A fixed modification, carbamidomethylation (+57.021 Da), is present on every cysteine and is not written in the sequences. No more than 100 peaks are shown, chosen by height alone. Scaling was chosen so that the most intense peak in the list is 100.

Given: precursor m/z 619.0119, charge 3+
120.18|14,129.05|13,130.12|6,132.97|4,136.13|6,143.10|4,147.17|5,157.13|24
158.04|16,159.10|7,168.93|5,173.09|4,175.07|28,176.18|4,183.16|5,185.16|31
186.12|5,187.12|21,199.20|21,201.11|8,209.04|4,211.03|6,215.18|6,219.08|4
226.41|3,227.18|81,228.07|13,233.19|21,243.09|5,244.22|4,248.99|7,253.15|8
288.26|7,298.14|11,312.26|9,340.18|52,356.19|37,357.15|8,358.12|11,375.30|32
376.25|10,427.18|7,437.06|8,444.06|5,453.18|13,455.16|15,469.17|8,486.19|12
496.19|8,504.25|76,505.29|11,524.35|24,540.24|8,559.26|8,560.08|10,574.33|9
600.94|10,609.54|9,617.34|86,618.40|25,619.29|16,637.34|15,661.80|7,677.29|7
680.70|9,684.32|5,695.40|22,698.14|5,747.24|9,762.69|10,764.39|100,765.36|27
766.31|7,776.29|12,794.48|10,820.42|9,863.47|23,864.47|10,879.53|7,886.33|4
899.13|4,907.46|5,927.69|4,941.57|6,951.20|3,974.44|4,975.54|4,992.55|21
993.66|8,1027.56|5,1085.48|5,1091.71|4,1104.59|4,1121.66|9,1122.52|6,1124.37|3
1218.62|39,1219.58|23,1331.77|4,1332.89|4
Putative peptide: LAIPELPEEVFIESLR (confidence 99%)
Mods: none
Molecular formula: C86H139N19O26
Calculated mass: 1854.0139 Da
Share of listed intensity explained: 41%
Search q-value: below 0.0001
Protein: Branched-chain-amino-acid aminotransferase (ilvE, A0R066)
Organism: Mycolicibacterium smegmatis
Neutral mass: 1854.014 Da
Annotation:
y1 +R	175.07
y2 +L	288.26
y3 +S	375.30
y4 +E	504.25
y6 +FI	764.39
y9 +EEV	1121.66
y10 +P	1218.62
y11 +L	1331.77
b2 +LA	185.16
b3 +I	298.14
b5 +PE	524.35
b6 +L	637.34
b10	1091.71
y3-NH3	358.12
y4-H2O	486.19
y8-NH3	975.54
y10-H2O(2+)	600.94
a2 or y1-H2O	157.13
y7 or b8	863.47
y8 or b9	992.55
immonium F	120.18
y3 isotope	376.25
y4 isotope	505.29
y6 isotope	765.36
y9 isotope	1122.52
y10 isotope	1219.58

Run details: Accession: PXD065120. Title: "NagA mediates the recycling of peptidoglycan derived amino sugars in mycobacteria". Origin (species): Mycolicibacterium smegmatis. Conditions of this sample: material: whole cells; medium: Middlebrook 7H9; time: mid-exponential phase (OD600 0.8); genotype: nagA deletion mutant. The proteins were cleaved with trypsin. Instrument of acquisition: Orbitrap Fusion. The fragment scans are low resolution (about ±0.5 m/z).